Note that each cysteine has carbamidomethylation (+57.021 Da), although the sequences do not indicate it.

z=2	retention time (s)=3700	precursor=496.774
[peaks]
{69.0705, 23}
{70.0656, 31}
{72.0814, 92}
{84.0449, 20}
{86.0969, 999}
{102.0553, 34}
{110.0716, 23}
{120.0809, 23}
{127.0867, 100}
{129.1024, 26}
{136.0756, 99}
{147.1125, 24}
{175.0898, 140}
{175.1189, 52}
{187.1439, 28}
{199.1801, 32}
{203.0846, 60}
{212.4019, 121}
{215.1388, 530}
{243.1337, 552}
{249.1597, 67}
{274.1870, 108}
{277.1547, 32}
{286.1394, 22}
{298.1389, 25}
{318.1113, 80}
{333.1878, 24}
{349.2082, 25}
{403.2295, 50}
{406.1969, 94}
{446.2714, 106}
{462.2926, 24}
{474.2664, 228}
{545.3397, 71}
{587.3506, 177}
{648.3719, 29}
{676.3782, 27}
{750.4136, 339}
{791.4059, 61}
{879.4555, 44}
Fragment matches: 175.12 y1 +R, 274.19 y2 +V, 403.23 y3 +E, 474.27 y4 +A, 587.35 y5 +L, 750.41 y6 +Y, 879.46 y7 +E, 243.13 b2 +IE, 406.20 b3 +Y, 215.14 a2, 249.16 internal-YL-CO, 277.15 internal-YL, 72.08 imm. V, 84.04 imm. E-H2O, 86.10 imm. L/I, 102.06 imm. E, 136.08 imm. Y
Assignment: IEYLAEVR
Posterior probability: 0.99
PTMs: none | Elemental formula: C45H73N11O14 | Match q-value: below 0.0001 | Organism: Cryptococcus neoformans | Measured neutral mass: 991.533 Da | Stretches of unproven order: none
Likely co-fragmented peptide: AMDMVLTGR/2 at m/z 497.25, with 203.08 b2, 318.11 b3, 333.19 y3, 446.27 y4, 545.34 y5, 676.38 y6, 791.41 y7

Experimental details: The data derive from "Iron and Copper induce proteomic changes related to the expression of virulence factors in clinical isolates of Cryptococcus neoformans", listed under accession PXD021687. Taxon: Cryptococcus neoformans VNI. Experimental condition: strain: clinical isolate 2807 (VNI); material: cytoplasmic protein extract of yeast cells; medium: minimal medium. The sample was digested using trypsin. Instrument of acquisition: Q Exactive HF.